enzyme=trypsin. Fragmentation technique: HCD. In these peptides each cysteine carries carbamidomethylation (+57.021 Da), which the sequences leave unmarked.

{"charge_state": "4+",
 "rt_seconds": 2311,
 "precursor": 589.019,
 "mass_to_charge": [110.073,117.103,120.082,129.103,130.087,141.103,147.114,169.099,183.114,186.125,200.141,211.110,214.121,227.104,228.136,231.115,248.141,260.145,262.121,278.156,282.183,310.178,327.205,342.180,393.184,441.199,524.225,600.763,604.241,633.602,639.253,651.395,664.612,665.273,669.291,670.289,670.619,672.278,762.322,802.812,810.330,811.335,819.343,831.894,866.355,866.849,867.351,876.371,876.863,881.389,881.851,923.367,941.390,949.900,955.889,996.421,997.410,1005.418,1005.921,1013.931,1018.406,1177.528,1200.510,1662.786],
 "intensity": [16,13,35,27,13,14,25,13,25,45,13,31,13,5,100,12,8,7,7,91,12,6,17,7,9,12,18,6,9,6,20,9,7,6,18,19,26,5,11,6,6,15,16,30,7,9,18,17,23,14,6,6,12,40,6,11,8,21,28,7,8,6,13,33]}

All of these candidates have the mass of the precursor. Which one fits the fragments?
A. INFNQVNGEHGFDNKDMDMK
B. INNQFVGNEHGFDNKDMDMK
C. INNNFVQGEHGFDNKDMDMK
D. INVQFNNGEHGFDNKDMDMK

Candidate D: INVQFNNGEHGFDNKDMDMK. Matched b and y fragment ions: 14 for A, 14 for B, 14 for C and 19 for D.

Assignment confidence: 99%
Identified fragments: 110.073 is immonium H; 120.082 is immonium F; 129.103 is y1-H2O; 130.087 is y1-NH3; 147.114 is y1; 186.125 is int(NV-CO); 200.141 is a2; 211.110 is b2-NH3; 214.121 is int(NV); 228.136 is b2; 260.145 is y2-H2O; 262.121 is int(FN); 278.156 is y2; 310.178 is b3-NH3; 327.205 is b3; 342.180 is int(NVQ); 393.184 is y3; 441.199 is y7(2+); 524.225 is y4; 600.763 is y10(2+); 633.602 is y16(3+); 639.253 is y5; 669.291 is y11(2+); 762.322 is y13(2+); 819.343 is y14(2+); 876.371 is y15(2+); 881.389 is y7; 941.390 is y16-NH3(2+); 949.900 is y16(2+); 996.421 is y8; 1005.418 is y17-NH3(2+); 1005.921 is y17-NH3(2+) 13C; 1013.931 is y17(2+); 1200.510 is y10